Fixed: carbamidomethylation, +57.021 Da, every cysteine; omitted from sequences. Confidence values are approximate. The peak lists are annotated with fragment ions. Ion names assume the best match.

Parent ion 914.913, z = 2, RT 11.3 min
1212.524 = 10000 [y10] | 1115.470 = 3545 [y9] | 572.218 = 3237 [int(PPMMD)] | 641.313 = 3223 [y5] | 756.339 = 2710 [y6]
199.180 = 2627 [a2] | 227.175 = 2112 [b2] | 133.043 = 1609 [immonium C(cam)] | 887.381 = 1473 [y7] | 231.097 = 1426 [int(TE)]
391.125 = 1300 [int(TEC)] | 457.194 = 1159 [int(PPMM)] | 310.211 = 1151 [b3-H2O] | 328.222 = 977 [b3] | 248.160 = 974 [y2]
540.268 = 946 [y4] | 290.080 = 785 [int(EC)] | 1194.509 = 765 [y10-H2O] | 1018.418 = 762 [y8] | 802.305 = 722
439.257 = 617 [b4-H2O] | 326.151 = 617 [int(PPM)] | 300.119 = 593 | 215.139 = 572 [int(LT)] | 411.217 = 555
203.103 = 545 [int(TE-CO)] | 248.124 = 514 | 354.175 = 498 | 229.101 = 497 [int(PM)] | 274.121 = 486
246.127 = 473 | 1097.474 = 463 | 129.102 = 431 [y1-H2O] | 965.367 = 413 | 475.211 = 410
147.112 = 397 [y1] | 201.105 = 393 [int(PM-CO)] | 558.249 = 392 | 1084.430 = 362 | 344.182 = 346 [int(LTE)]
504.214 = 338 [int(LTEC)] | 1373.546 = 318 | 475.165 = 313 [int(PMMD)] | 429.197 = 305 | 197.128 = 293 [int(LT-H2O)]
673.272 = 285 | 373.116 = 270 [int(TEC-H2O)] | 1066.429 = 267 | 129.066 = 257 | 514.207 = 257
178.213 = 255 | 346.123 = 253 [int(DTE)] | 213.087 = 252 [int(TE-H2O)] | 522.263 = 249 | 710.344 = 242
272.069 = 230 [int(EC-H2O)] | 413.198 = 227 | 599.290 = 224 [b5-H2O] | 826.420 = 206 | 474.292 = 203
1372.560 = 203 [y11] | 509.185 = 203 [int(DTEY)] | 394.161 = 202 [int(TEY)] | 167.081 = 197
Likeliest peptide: LLTECPPMMDTEYTK
Confidence: 99%
Could also be: none
PTMs: only the fixed ones
Share of listed intensity explained: 84%
Bonds covered: 12 of 14
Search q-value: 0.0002

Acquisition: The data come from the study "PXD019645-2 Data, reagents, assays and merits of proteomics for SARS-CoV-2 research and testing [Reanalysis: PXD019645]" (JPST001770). The protease used was trypsin. Data acquired on Orbitrap Fusion Lumos.